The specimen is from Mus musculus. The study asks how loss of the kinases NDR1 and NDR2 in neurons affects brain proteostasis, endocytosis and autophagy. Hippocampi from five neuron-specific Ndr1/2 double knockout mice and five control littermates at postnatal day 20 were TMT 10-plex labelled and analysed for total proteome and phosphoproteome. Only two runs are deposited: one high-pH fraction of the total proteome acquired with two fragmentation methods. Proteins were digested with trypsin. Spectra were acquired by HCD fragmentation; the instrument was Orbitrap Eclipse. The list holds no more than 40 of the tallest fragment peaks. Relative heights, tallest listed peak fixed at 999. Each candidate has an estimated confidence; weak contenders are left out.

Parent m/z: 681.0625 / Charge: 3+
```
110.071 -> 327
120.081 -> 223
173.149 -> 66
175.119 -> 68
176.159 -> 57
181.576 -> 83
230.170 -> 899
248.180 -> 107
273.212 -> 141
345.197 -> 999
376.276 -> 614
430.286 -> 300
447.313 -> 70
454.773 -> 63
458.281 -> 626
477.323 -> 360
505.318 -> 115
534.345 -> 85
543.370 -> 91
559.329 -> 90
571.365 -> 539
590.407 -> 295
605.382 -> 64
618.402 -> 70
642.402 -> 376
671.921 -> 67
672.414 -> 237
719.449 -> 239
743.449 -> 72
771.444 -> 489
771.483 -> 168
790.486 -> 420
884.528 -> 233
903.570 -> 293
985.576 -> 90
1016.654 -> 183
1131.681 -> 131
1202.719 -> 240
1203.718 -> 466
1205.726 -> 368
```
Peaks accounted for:
mz,ion
376.276,y1 +K(tmt)
505.318,y2 +E
618.402,y3 +I
458.281,b2 +(tmt)-EV
559.329,b3 +T
672.414,b4 +L
771.483,b5 +V
454.773,b6^2 +H
430.286,a2
110.071,imm. H
230.170,cleaved tag
ID: (tmt)-EVTLVHVTEWIEK(tmt) [very strong]
Mods: a TMT 6/10/11-plex tag on the N-terminus and a TMT 6/10/11-plex tag on K13; Theoretical neutral mass: 2040.1661 Da; Error: -0.2 ppm; Share of listed intensity explained: 34%; Cleavages seen: 8 of 12; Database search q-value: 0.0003; Source protein: Testis-expressed protein 2 (Tex2, Q6ZPJ0); Species: Mus musculus; Observed mass: 2040.166 Da; Stretches of unproven order: E1-V2, V7-W10